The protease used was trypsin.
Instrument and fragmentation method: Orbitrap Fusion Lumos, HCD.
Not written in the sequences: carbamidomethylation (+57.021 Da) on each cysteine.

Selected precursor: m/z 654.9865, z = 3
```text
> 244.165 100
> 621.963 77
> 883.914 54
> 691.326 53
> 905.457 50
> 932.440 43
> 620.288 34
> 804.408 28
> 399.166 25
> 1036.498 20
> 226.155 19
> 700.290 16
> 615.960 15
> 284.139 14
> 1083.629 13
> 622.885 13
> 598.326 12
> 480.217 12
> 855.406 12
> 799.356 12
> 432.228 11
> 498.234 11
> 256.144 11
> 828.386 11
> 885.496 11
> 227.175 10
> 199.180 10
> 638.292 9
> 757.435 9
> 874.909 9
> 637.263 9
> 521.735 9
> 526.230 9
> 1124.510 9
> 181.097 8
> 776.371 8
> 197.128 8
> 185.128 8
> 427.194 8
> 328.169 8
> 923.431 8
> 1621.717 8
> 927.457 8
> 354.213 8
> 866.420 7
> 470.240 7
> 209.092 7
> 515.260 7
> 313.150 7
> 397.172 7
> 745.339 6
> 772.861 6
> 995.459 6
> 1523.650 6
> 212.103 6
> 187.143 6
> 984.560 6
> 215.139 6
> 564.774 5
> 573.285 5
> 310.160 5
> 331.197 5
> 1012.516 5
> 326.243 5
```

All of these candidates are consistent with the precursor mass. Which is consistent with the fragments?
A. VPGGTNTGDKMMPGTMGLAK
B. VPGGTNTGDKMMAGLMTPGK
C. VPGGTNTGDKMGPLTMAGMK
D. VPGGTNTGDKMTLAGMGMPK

Answer: D

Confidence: very high
Peak assignments: 244.165 = y2; 432.228 = y4; 620.288 = y6; 691.326 = y7; 804.408 = y8; 905.457 = y9; 1036.498 = y10; 776.371 = y15 2+; 855.406 = y17 2+; 883.914 = y18 2+; 932.440 = y19 2+; 621.963 = y19 3+; 197.128 = b2; 799.356 = b9; 927.457 = b10; 874.909 = y18-H2O 2+; 923.431 = y19-H2O 2+; 226.155 = a3; 185.128 = int(LA); 187.143 = int(TL-CO); 212.103 = int(PGG); 215.139 = int(TL); 313.150 = int(PGGT); 427.194 = int(PGGTN)